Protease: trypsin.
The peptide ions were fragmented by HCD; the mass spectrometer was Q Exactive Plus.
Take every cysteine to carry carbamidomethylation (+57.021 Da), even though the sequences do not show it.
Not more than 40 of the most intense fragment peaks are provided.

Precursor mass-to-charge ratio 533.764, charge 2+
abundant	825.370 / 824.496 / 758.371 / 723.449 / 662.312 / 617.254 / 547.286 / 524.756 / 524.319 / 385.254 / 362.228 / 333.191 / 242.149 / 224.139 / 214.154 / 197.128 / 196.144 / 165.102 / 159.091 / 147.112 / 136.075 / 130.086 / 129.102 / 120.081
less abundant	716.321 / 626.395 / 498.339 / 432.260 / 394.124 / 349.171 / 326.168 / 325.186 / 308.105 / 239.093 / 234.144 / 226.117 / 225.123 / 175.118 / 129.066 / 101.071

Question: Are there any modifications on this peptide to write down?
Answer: The answer is no.

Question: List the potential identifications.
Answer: QLYDDVWK (near certain)

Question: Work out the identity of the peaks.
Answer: a1 = 101.071, y1-H2O = 129.102, y1-NH3 = 130.086, imm Y = 136.075, y1 = 147.112, imm W = 159.091, a2 = 214.154, b2-H2O = 224.139, b2-NH3 = 225.123, b2 = 242.149, y2 = 333.191, int YDD = 394.124, y3 = 432.260, parent-H2O++ = 524.756, y4 = 547.286, b5-H2O = 617.254, y5 = 662.312, b6-H2O = 716.321, y6 = 825.370